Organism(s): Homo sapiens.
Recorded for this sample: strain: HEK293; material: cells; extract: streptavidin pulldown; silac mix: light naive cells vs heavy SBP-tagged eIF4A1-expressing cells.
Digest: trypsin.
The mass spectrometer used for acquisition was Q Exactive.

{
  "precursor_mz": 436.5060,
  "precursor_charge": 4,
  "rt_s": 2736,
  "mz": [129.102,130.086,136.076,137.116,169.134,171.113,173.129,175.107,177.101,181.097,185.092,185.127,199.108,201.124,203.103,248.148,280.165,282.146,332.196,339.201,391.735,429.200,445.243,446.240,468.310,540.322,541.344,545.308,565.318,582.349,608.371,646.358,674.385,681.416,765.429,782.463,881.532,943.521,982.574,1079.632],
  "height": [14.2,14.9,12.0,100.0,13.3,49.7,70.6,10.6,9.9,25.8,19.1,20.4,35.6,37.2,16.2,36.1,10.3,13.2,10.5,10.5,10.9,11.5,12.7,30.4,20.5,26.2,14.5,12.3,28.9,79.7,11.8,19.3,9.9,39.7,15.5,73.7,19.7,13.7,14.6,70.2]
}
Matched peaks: 137.116 (y1-H2O); 169.134 (a2); 171.113 (int. PT-CO); 173.129 (int. TV-CO); 175.107 (int. TT-CO); 181.097 (int. PT-H2O); 185.092 (int. TT-H2O); 199.108 (int. PT); 201.124 (int. TV); 203.103 (int. TT); 280.165 (b3-H2O); 391.735 (y6^2); 429.200 (int. PTTE); 468.310 (y3); 540.322 (y9^2); 565.318 (y4-NH3); 582.349 (y4); 608.371 (y10^2); 646.358 (b6-H2O); 681.416 (y5); 765.429 (y6-NH3); 782.463 (y6); 881.532 (y7); 982.574 (y8); 1079.632 (y9)
Best candidate: VPTTEK[+8.0142]PTVTVNFR[+10.0083]K[+8.0142] - 0.99
Formula: C59[13C]18H129N13[15N]8O23 | Explained intensity: 78% | Bonds covered: 8 of 14 | Taxon: Homo sapiens